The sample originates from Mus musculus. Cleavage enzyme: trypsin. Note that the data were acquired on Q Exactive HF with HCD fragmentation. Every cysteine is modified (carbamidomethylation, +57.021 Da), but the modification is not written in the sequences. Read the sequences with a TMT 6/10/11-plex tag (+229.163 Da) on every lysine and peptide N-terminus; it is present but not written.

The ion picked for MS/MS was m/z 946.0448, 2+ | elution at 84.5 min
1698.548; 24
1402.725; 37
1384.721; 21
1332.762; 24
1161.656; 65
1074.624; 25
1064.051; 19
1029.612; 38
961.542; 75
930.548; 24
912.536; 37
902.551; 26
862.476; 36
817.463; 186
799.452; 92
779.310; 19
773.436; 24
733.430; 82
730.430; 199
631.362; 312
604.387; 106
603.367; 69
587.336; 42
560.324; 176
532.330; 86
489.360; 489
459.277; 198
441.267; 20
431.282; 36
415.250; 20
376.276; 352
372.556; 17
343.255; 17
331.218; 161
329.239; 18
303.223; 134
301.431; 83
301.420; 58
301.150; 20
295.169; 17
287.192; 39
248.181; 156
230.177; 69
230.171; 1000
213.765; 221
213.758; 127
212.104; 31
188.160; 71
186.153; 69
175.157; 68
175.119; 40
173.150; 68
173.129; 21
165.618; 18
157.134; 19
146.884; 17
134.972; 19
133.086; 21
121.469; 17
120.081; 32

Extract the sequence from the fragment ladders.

For precursor m/z 946.0448 and charge 2+: neutral mass 1890.075 Da.

y series | from C-terminus | start H2O + H+ (19.018):
y1 376.276: +357.258 = K(+229.16)
y2 489.360: +113.084 = L/I
y3 604.387: +115.027 = D
y4 733.430: +129.043 = E
y5 862.476: +129.046 = E
y6 961.542: +99.066 = V
y7 1074.624: +113.082 = L/I
y8 1161.656: +87.032 = S
From the end of the y ladder to the whole peptide (MH+): 729.43 = a stretch of undetermined residues

From a start of one proton (1.007), the b ions read from the N-terminal end:
b1 331.218: +330.211 = T with the terminal +229.16
b2 459.277: +128.059 = Q
b3 560.324: +101.047 = T
b4 631.362: +71.038 = A
b5 730.430: +99.068 = V
b6 817.463: +87.033 = S
b7 930.548: +113.085 = L/I
b8 1029.612: +99.064 = V
b 1402.725: +373.113 = a stretch of undetermined residues
MH+ minus water minus the last b ion: 470.35 = perhaps K(+229.16) + L/I (order unknown)

Matched to TQTAVSIVEEDLK, 1890.072 Da calc. Note that the steps do not separate L from I.

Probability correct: 0.99
Matched peaks: 376.276 is y1, 489.360 is y2, 604.387 is y3, 733.430 is y4, 862.476 is y5, 961.542 is y6, 1074.624 is y7, 1161.656 is y8, 331.218 is b1, 459.277 is b2, 560.324 is b3, 631.362 is b4, 730.430 is b5, 817.463 is b6, 930.548 is b7, 1029.612 is b8, 1402.725 is b11, 441.267 is b2-H2O, 799.452 is b6-H2O, 912.536 is b7-H2O, 1384.721 is b11-H2O, 303.223 is a1, 431.282 is a2, 532.330 is a3, 603.367 is a4, 902.551 is a7, 301.150 is internal QTA, 230.171 is intact tag